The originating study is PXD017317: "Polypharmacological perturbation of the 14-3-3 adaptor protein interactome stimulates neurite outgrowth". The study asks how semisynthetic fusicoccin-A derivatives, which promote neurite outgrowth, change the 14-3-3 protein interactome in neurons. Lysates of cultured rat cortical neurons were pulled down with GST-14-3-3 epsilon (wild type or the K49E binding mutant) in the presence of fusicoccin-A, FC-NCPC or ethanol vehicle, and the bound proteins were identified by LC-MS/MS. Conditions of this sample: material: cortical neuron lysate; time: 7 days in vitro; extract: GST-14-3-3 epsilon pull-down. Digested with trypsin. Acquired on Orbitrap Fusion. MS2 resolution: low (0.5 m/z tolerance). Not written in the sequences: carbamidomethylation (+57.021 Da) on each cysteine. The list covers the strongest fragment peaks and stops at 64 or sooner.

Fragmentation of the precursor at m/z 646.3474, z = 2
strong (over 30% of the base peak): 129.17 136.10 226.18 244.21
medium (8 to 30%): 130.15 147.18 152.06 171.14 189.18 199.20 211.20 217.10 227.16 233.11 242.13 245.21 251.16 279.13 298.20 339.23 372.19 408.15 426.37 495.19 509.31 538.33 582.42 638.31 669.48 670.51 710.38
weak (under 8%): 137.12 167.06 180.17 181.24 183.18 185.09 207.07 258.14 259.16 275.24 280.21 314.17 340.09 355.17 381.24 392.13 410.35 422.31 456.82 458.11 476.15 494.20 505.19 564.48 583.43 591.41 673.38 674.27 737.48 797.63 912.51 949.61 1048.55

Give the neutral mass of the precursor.
By the relation M = (m/z − 1.00728) × 2, M is 1290.680 Da.

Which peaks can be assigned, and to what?
129.17,y1-H2O
136.10,immonium Y
147.18,y1
189.18,a2
199.20,b2-H2O
217.10,b2
226.18,y2-H2O
244.21,y2
372.19,y3
456.82,y8++
495.19,b4
538.33,y9++
582.42,y5
583.43,y5 isotope
669.48,y6
670.51,y6 isotope
710.38,b6
797.63,y7
912.51,y8
1048.55,b9

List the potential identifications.
  TDYDKSPLKPK	near certain